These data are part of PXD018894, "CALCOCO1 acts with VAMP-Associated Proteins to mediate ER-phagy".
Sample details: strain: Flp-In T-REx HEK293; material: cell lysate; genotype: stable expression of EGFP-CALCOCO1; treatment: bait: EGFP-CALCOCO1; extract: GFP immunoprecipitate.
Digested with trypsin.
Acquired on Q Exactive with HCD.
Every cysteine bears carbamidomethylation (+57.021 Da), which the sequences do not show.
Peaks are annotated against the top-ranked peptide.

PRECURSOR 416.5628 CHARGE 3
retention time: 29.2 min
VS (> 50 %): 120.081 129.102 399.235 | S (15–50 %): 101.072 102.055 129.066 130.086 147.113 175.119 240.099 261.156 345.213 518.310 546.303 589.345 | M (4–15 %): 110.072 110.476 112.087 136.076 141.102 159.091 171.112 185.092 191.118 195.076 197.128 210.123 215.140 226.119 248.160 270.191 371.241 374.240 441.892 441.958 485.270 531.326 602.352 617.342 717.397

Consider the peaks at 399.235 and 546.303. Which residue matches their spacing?
The residue matching the gap of 147.068 is phenylalanine (F), residue mass 147.068.

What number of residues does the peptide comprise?
Length: 10 residues.

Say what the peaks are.
147.113 = y1+ +K | 261.156 = y2+ +N | 374.240 = y3+ +I | 270.191 = b2+ +RI | 399.235 = b3+ +E | 546.303 = b4+ +F | 617.342 = b5+ +A | 129.102 = y1-H2O+ | 130.086 = y1-NH3+ | 485.270 = y4-NH3+ | 191.118 = b3-H2O++ | 371.241 = a3+ | 518.310 = a4+ | 589.345 = a5+ | 101.072 = imm Q | 102.055 = imm E | 112.087 = imm R-NH3 | 120.081 = imm F

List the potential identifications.
#1 RIEFAEQINK	confident, 99%

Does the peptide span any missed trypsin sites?
1 altogether: after R1.

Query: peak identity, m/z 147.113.
The peak at m/z 147.113 comes from y1+, that is, the last residue (K), charge 1+.

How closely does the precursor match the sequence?
Calculation gives m/z 416.5629, hence an error of -0.3 ppm.

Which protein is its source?
Pinin (PNN, Q9H307), residues 271 to 280.